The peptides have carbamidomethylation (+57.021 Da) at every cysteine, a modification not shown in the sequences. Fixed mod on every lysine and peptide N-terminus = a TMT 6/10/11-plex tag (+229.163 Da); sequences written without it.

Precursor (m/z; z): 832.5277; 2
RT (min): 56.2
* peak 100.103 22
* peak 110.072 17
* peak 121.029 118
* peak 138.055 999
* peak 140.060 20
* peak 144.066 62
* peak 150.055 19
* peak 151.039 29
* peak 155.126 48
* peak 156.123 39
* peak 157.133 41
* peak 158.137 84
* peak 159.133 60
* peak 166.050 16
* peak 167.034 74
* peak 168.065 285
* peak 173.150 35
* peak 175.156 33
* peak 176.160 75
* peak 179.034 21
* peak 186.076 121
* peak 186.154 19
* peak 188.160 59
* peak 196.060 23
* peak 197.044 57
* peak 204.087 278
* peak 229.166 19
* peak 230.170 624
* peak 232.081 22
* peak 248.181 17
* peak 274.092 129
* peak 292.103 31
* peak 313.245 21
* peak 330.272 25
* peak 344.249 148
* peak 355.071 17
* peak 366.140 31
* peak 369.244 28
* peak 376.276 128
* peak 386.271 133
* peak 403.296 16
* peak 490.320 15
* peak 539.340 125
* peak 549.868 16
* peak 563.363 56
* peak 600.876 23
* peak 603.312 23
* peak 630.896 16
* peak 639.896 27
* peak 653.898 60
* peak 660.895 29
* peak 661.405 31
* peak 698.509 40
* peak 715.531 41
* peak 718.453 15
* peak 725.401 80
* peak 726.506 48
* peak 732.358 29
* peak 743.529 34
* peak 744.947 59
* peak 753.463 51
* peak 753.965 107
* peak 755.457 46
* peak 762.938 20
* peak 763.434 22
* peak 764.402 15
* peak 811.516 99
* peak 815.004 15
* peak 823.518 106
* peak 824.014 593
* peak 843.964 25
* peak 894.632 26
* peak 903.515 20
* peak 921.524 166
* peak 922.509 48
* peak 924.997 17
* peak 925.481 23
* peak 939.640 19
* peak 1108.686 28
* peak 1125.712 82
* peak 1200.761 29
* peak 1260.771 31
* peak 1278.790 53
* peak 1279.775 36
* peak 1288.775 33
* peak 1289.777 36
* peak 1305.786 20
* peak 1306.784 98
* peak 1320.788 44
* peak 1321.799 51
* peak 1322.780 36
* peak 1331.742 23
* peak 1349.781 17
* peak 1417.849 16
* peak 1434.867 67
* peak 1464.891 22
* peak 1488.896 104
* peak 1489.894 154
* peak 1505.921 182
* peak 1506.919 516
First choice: RKPVGEYK
P(correct): 95%
Molecular formula: C68[13C]12H133N16[15N]3O18
Bonds covered: 5 of 7
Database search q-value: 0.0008
Neutral mass: 1663.041 Da
Annotation: 230.170 [tag ion]; 376.276 [y1]; 386.271 [b1]; 490.320 [b5-NH3++]; 539.340 [y2]; 563.363 [b6++]; 630.896 [y7-H2O++]; 639.896 [y7++]; 715.531 [a2]; 725.401 [y4]; 726.506 [b2-NH3]; 743.529 [b2]; 823.518 [prec-H2O++]; 824.014 [prec-NH3++]; 903.515 [y6-H2O]; 921.524 [y6]; 939.640 [b4]; 1108.686 [b6-NH3]; 1125.712 [b6]; 1260.771 [y7-H2O]; 1278.790 [y7]; 1288.775 [b7]; 1289.777 [b7 isotope]

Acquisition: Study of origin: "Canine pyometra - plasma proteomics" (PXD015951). The sample analysed here came from Canis lupus familiaris. Recorded for this sample: material: blood plasma. Proteins were cut into peptides with trypsin. The instrument was Q Exactive Plus.